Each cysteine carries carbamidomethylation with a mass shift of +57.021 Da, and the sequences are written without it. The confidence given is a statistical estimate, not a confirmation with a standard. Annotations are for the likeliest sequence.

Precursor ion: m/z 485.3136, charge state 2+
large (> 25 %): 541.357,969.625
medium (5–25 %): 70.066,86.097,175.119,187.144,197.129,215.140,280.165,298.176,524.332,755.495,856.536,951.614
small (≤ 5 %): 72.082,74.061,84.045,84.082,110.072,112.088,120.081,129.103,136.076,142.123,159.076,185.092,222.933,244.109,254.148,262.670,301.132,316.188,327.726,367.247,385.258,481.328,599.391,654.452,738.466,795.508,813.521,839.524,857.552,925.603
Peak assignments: {"prec": 969.625, "y4": 541.357, "b3-H2O": 298.176, "immonium L/I": 86.097, "y1": 175.119, "y7": 856.536, "y4-NH3": 524.332, "a2": 187.144, "y6": 755.495, "b2": 215.140, "immonium P": 70.066, "b2-H2O": 197.129, "y6-NH3": 738.466, "b3": 316.188, "y7-NH3": 839.524, "immonium R-NH3": 112.088, "y5++": 327.726, "immonium T": 74.061, "internal-PLR": 367.247, "y5": 654.452, "y4-NH3++": 262.670, "b7": 795.508}
Interpretation: ITTIPLRR (0.99)
Share of listed intensity explained: 84% | Cleavages seen: 5 of 7 | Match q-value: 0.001 | Species: Verticillium dahliae | Neutral mass: 968.613 Da | Residues the ladder does not order: P5-R7

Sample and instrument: The specimen is from Verticillium dahliae JR2. Sample conditions: strain: JR2; material: mycelium; medium: simulated xylem medium; time: 2 days; extract: GFP pull-down eluate. Enzymatic digestion was performed using trypsin. Instrument used: Q Exactive HF. The software merged each recognised isotope cluster into one peak at charge 1.